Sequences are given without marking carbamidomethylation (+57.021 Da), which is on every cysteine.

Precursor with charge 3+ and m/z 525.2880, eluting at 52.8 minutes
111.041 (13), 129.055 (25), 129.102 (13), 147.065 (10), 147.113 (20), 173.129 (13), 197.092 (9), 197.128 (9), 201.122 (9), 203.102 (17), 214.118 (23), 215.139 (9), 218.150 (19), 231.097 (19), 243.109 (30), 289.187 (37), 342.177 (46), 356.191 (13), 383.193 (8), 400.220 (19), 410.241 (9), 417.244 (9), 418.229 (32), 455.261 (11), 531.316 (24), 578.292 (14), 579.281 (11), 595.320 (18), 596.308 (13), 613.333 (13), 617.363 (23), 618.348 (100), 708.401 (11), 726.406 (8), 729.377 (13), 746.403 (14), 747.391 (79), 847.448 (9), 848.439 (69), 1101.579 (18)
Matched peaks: 618.348 y6 | 747.391 y7 | 848.439 y8 | 342.177 b3 | 289.187 y3 | 418.229 y4 | 243.109 int NQ | 531.316 y5 | 214.118 b2 | 147.113 y1 | 218.150 y2 | 400.220 y4-H2O | 231.097 int TE | 595.320 b6-H2O | 1101.579 y11-H2O | 203.102 int TE-CO | 613.333 b6 | 596.308 b6-NH3 | 729.377 y7-H2O | 129.102 y1-H2O | 356.191 int NQI | 455.261 b4 | 708.401 b7-H2O | 201.122 y2-NH3 | 197.092 b2-NH3 | 197.128 int TL-H2O | 215.139 int TL | 726.406 b7
Best hit: VNQIGTLTESIQ[Deamidated]AAK - 98%
Modifications: deamidation on Q12 | Formula: C67H116N18O25 | Calculated mass: 1572.8359 Da | From protein: Enolase (SMACR_00379, A0A8S8ZQ61) | Protein's organism: Sordaria macrospora | Observed mass: 1572.842 Da | Order not fixed by the main ion series: V1-N2, G5-T6

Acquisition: Derived from Sordaria macrospora. Enzyme used for proteolysis: trypsin.